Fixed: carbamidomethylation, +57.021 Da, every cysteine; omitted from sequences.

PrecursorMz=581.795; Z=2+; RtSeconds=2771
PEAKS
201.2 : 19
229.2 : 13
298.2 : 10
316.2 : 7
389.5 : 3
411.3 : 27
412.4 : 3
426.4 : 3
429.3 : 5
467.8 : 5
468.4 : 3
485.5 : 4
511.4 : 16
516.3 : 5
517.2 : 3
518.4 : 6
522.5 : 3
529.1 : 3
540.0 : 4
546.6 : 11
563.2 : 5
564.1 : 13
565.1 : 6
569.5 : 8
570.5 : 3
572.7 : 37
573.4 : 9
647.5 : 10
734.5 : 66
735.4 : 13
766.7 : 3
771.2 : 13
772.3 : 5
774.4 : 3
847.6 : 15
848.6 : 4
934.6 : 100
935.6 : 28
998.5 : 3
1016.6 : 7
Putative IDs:
* DISISEEEIK (0.99)
Calculated mass: 1161.5765 Da
Backbone bonds with an ion: 7 of 9
Protein: Protein piccolo (Pclo, Q9QYX7)
Species: Mus musculus
Precursor neutral mass: 1161.575 Da
Order not fixed by the main ion series: D1-I2, E8-I9
Peak labels: y3 (389.5) | y4 (518.4) | y5 (647.5) | y6 (734.5) | y7 (847.6) | y8 (934.6) | y8 2+ (467.8) | b2 (229.2) | b3 (316.2) | b4 (429.3) | b5 (516.3) | b7 (774.4) | b9 (1016.6) | b3-H2O (298.2) | b4-H2O (411.3) | b9-H2O (998.5) | a2 (201.2) | precursor-H2O 2+ (572.7) | b4-H2O 13C (412.4) | y6 13C (735.4) | y7 13C (848.6) | y8 13C (935.6)

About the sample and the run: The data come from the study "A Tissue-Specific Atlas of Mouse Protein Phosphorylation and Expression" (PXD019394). Species: Mus musculus. Experimental condition: run type: fraction series; material: brain; extract: whole proteome, in-gel tryptic digest; fraction: 1. Digestion of the proteins employed trypsin. The instrument in this experiment was LTQ Orbitrap; ions were fragmented by CID. Fragment masses are of low resolution, good to about 0.5 m/z.